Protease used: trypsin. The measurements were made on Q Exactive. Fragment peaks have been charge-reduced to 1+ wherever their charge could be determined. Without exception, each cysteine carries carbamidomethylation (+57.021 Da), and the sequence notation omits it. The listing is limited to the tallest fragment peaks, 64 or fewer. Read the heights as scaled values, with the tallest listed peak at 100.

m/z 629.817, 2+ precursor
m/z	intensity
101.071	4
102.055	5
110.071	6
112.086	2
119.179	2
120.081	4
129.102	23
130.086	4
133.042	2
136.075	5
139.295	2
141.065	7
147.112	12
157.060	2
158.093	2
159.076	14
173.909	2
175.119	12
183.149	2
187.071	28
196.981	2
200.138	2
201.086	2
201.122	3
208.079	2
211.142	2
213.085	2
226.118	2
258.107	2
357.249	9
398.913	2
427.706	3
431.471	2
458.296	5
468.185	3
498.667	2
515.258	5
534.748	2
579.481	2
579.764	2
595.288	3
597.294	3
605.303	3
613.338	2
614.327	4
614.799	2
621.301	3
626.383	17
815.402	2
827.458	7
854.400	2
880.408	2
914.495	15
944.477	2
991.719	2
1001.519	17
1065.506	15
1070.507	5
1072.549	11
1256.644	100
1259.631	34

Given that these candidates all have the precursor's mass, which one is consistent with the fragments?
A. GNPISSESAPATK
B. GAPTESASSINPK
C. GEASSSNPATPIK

C, peptide GEASSSNPATPIK.

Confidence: 99%
Matched peaks:
mz,ion
102.055,immonium E
129.102,y1-18
130.086,y1-17
147.112,y1
159.076,a2
187.071,b2
258.107,b3
357.249,y3
458.296,y4
621.301,prec-17^2
626.383,y6
827.458,y8
914.495,y9
1001.519,y10
1072.549,y11